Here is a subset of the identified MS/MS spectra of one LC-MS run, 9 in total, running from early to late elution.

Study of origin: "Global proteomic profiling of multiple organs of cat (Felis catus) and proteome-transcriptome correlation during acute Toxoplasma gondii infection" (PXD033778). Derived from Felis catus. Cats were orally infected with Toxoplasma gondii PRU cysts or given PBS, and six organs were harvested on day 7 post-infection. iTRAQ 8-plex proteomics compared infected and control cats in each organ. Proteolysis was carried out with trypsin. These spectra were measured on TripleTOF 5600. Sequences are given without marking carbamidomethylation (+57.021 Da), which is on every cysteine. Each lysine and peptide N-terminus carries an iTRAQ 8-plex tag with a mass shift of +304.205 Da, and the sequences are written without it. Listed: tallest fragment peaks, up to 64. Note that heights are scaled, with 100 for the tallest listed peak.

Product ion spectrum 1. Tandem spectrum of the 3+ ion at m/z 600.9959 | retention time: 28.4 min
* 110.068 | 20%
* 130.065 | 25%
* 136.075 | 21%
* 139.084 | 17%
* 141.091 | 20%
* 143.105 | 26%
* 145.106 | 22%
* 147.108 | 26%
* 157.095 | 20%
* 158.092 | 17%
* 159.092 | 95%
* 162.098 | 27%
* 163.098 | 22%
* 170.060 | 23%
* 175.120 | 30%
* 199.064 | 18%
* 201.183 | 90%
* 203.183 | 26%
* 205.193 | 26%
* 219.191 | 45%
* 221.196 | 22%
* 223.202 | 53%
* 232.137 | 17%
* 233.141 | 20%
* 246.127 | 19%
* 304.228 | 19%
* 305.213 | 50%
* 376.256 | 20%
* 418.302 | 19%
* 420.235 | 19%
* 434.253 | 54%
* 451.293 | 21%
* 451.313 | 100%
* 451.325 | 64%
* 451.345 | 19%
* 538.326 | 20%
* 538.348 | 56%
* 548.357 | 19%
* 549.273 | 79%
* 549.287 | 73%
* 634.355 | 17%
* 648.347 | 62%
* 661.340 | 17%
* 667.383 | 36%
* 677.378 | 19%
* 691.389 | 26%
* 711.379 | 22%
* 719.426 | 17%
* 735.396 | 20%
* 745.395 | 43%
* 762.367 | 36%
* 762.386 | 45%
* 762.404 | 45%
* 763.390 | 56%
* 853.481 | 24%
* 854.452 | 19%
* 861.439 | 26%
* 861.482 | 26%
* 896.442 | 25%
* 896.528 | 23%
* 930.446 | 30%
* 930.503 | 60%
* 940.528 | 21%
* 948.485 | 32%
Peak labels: 451.313 y1+ +K, 538.348 y2+ +S, 667.383 y3+ +E, 853.481 y4+ +W, 434.253 b1+ +E, 549.287 b2+ +D, 648.347 b3+ +V, 762.386 b4+ +N, 948.485 b6+ +VS, 159.092 imm. W, 305.213 whole tag
Candidate sequences:
  EDVNVSWESK [probable, 90%]

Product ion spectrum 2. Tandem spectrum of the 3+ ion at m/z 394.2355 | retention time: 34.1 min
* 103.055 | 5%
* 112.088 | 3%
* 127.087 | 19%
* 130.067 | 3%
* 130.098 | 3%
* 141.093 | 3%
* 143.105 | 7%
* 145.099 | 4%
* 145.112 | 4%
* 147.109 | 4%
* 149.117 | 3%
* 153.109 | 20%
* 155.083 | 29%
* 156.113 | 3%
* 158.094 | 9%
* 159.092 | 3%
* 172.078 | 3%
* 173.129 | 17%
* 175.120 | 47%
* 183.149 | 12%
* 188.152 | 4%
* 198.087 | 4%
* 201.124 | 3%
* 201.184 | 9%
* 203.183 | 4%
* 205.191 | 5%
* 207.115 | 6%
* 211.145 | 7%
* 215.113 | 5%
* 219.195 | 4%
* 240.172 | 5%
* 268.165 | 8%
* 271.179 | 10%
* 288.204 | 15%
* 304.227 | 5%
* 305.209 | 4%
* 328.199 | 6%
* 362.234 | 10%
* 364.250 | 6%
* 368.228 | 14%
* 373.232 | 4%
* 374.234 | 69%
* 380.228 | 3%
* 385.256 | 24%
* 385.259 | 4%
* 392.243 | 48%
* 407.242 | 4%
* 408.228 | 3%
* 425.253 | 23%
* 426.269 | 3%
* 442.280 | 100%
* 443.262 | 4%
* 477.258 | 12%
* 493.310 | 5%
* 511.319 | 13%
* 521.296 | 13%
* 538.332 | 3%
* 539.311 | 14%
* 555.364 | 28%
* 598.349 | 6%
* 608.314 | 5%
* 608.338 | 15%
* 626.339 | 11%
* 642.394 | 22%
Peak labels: 175.120 y1+ +R, 288.204 y2+ +L, 385.256 y3+ +P, 442.280 y4+ +G, 555.364 y5+ +L, 642.394 y6+ +S, 392.243 b1+ +S, 539.311 b2+ +F, 626.339 b3+ +S, 158.094 y1-NH3+, 271.179 y2-NH3+, 368.228 y3-NH3+, 425.253 y4-NH3+, 538.332 y5-NH3+, 521.296 b2-H2O+, 608.338 b3-H2O+, 364.250 a1+, 511.319 a2+, 598.349 a3+, 127.087 int(GP-CO), 155.083 int(GP), 173.129 int(SL-CO), 183.149 int(PL-CO), 201.124 int(SL), 211.145 int(PL), 268.165 int(LGP), 112.088 imm. R-NH3
Candidate sequences:
  SFSLGPLR [secure, 99%]

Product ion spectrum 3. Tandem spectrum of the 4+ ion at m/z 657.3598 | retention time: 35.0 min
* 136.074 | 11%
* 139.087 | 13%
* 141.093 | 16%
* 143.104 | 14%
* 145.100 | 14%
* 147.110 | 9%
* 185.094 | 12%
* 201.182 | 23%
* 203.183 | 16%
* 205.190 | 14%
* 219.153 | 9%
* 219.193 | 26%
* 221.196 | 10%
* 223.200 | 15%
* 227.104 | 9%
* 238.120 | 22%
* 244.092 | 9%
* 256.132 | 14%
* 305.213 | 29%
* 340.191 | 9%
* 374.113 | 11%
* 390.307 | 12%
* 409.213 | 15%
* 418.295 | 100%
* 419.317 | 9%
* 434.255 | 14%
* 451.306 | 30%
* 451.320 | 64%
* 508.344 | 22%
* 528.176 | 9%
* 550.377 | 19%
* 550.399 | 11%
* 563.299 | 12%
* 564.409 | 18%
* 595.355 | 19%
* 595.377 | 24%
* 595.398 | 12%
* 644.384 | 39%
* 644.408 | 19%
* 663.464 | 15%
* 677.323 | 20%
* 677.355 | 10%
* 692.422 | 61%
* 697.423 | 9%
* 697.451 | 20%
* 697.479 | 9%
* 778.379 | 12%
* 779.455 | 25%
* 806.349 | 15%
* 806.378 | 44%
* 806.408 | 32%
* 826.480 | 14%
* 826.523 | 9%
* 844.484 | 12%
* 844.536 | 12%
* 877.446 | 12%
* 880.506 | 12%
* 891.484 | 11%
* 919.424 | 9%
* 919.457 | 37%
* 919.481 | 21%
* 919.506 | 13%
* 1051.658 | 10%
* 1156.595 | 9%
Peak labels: 451.320 y1+ +K, 508.344 y2+ +G, 595.377 y3+ +S, 692.422 y4+ +P, 779.455 y5+ +S, 880.506 y6+ +T, 418.295 b1+ +I, 644.384 b3+ +PE, 390.307 a1+, 305.213 whole tag
Candidate sequences:
  IPEISIQDM[+15.9949]TAQVTSPSGK [probable, 90%]

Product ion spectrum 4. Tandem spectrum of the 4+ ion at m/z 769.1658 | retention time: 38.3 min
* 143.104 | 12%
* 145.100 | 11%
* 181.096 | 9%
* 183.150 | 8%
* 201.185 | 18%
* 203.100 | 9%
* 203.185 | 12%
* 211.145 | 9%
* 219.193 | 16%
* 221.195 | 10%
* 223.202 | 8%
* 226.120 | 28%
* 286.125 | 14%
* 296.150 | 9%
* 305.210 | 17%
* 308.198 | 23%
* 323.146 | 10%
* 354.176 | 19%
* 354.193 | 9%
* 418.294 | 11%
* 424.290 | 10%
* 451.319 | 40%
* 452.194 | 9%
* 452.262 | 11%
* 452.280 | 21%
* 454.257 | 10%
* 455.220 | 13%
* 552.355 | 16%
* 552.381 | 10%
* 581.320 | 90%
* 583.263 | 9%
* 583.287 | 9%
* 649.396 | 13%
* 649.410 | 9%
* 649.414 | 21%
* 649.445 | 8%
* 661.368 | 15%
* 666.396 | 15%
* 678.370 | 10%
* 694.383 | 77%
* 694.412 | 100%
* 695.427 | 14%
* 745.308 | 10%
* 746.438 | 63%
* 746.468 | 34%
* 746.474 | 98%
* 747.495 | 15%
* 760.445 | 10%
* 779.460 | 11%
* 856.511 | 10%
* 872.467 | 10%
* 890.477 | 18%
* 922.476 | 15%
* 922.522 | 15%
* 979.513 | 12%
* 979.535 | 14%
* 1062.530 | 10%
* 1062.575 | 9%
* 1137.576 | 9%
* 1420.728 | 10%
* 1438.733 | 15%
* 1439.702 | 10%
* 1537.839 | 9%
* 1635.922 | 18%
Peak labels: 451.319 y1+ +K, 552.355 y2+ +T, 649.414 y3+ +P, 746.474 y4+ +P, 1635.922 y12+, 452.280 b1+ +F, 581.320 b2+ +E, 694.412 b3+ +L, 979.513 b6+ +PMG, 1438.733 b10+, 856.511 y5-H2O+, 1062.575 b7-H2O+, 1420.728 b10-H2O+, 424.290 a1+, 308.198 int(PPL), 354.176 int(PQQ), 455.220 int(PQQT), 661.368 int(PPLPQQ), 305.210 whole tag
Candidate sequences:
  FELPMGTTEQPPLPQQTQPPTK [probable, 90%]

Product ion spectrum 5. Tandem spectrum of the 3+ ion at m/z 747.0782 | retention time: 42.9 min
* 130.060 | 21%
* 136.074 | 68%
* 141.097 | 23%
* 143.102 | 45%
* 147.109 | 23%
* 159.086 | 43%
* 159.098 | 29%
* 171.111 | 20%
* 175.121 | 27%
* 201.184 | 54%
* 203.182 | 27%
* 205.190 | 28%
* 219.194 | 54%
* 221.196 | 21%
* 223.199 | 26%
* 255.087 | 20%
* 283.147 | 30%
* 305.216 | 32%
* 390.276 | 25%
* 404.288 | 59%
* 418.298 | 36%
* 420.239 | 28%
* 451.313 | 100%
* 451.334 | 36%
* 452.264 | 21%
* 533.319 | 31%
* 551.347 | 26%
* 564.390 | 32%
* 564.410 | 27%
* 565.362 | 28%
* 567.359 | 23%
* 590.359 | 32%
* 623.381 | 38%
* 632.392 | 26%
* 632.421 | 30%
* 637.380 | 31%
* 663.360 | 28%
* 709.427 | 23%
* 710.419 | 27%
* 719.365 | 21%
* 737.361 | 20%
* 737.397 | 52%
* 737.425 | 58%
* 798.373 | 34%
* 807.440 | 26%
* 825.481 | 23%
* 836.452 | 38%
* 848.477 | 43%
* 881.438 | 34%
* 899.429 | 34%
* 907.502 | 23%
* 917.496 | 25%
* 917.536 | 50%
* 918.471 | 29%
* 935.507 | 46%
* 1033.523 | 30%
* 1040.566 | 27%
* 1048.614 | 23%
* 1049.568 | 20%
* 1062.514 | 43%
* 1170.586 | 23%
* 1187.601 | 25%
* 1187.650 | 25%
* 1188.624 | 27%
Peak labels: 451.313 y1+ +K, 564.410 y2+ +I, 899.429 b6+, 1062.514 b7+ +Y, 881.438 b6-H2O+, 136.074 imm. Y
Candidate sequences:
  GGTYDTYIGSGWLIK [probable, 90%]

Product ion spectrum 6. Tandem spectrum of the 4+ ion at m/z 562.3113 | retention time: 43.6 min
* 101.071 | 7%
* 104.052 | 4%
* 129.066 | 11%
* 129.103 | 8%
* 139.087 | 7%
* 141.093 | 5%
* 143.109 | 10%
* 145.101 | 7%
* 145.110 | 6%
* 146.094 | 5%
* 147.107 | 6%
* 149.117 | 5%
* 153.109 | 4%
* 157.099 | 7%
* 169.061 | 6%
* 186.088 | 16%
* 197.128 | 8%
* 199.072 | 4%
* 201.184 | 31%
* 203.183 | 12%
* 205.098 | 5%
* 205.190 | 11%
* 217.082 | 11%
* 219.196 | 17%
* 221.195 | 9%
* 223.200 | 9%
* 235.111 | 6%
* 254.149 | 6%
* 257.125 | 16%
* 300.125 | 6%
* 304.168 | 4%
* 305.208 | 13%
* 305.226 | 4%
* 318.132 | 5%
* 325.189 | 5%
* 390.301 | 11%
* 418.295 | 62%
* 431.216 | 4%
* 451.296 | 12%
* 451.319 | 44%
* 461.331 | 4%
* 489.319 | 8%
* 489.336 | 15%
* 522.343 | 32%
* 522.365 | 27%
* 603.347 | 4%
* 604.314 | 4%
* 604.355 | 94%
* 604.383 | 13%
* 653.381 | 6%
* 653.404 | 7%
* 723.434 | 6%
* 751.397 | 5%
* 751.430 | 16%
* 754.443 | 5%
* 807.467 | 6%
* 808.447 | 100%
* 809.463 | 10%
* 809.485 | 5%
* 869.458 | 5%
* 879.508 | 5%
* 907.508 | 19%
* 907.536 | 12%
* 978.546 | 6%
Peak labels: 451.319 y1+ +K, 522.365 y2+ +A, 653.404 y3+ +M, 754.443 y4+ +T, 869.458 y5+ +D, 418.295 b1+ +L, 489.336 b2+ +A, 604.355 b3+ +D, 751.430 b4+ +F, 808.447 b5+ +G, 907.508 b6+ +V, 978.546 b7+ +A, 390.301 a1+, 461.331 a2+, 723.434 a4+, 129.066 int(AG), 186.088 int(GQ), 199.072 int(TD-H2O), 205.098 int(FG), 217.082 int(TD), 257.125 int(AGQ), 304.168 int(FGV), 431.216 int(LTDT), 101.071 imm. Q, 104.052 imm. M
Candidate sequences:
  LADFGVAGQLTDTMAK [secure, 99%]

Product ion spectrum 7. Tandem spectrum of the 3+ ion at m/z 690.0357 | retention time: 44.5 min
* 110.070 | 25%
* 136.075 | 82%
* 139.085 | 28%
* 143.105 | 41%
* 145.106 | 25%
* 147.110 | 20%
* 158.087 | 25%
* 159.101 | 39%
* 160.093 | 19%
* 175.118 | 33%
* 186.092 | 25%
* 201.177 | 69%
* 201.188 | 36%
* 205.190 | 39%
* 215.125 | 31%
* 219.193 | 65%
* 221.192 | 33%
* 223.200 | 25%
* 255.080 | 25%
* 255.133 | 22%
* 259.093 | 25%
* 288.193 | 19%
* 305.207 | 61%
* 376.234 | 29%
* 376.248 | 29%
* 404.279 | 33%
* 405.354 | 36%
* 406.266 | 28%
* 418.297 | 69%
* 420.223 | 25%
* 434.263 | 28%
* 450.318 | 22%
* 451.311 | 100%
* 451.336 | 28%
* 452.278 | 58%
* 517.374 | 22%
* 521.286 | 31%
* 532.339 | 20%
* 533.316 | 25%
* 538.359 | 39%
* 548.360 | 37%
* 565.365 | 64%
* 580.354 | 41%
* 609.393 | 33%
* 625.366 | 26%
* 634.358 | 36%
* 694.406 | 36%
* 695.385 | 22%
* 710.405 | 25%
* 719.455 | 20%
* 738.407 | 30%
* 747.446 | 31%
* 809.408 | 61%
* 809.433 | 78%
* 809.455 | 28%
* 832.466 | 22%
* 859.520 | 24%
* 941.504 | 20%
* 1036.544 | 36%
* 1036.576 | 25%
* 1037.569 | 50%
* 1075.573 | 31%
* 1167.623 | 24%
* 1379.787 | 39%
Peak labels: 451.311 y1+ +K, 538.359 y2+ +S, 609.393 y3+ +A, 452.278 b1+ +F, 565.365 b2+ +I, 694.406 b3+ +E, 809.433 b4+ +D, 1036.576 b6+ +LN, 1167.623 b7+ +M, 136.075 imm. Y
Candidate sequences:
  FIEDLNMYEASK [secure, 99%]

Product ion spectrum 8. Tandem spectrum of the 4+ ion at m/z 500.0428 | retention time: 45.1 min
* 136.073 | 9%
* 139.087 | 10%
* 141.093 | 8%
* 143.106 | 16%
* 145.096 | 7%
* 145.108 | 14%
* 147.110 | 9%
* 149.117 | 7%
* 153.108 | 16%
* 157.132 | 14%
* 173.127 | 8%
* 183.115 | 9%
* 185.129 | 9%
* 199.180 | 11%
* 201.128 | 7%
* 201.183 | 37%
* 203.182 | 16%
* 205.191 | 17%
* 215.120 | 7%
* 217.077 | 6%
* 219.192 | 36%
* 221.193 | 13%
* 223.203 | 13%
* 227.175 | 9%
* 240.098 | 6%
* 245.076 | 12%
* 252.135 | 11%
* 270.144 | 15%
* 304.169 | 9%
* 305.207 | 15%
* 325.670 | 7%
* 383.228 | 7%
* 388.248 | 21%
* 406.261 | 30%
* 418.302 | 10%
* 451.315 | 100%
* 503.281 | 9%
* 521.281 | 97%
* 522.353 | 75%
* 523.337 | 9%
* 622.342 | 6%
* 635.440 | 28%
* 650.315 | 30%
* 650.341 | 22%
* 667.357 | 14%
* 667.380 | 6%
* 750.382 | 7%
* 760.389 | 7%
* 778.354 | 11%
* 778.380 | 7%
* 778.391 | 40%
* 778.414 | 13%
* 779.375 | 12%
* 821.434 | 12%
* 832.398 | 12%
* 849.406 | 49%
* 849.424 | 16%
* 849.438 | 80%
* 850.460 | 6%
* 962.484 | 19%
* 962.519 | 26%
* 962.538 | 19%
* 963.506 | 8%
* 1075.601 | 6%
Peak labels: 451.315 y1+ +K, 522.353 y2+ +A, 635.440 y3+ +L, 406.261 b1+ +T, 521.281 b2+ +D, 650.341 b3+ +E, 778.391 b4+ +Q, 849.424 b5+ +A, 962.519 b6+ +L, 1075.601 b7+ +L, 503.281 b2-H2O+, 760.389 b4-H2O+, 832.398 b5-NH3+, 622.342 a3+, 821.434 a5+
Candidate sequences:
  TDEQALLSSILAK [secure, 99%]

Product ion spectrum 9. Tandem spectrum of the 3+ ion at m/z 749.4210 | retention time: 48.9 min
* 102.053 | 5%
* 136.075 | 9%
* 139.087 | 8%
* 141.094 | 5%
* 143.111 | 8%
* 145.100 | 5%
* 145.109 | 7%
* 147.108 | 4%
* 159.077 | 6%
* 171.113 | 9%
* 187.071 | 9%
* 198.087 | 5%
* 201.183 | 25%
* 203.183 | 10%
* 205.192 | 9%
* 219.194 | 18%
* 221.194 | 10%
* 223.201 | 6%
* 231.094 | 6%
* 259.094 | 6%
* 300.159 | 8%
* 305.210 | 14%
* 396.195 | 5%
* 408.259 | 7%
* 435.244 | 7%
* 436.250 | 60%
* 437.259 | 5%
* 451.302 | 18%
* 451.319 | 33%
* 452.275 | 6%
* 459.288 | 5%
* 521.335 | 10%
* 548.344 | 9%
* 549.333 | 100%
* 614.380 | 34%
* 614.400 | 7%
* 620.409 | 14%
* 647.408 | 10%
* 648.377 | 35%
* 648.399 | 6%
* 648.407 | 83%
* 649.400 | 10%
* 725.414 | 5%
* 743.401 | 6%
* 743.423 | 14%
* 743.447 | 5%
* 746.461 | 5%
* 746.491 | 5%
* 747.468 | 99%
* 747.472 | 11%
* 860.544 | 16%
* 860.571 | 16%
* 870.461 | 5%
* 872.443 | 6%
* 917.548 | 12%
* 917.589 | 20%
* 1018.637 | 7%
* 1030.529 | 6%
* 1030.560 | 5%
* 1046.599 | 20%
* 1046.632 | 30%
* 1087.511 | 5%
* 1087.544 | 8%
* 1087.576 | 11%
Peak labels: 451.319 y1+ +K, 614.380 y2+ +Y, 743.423 y3+ +E, 1030.529 y6+ +GTE, 1087.544 y7+ +G, 436.250 b1+ +M, 549.333 b2+ +I, 648.407 b3+ +V, 747.472 b4+ +V, 860.571 b5+ +L, 917.589 b6+ +G, 1046.632 b7+ +E, 725.414 y3-H2O+, 408.259 a1+, 521.335 a2+, 620.409 a3+, 159.077 int(GT), 171.113 int(LG), 187.071 int(GE), 259.094 int(EE), 102.053 imm. E, 136.075 imm. Y, 305.210 whole tag
Candidate sequences:
  MIVVLGEIGGTEEYK [secure, 99%]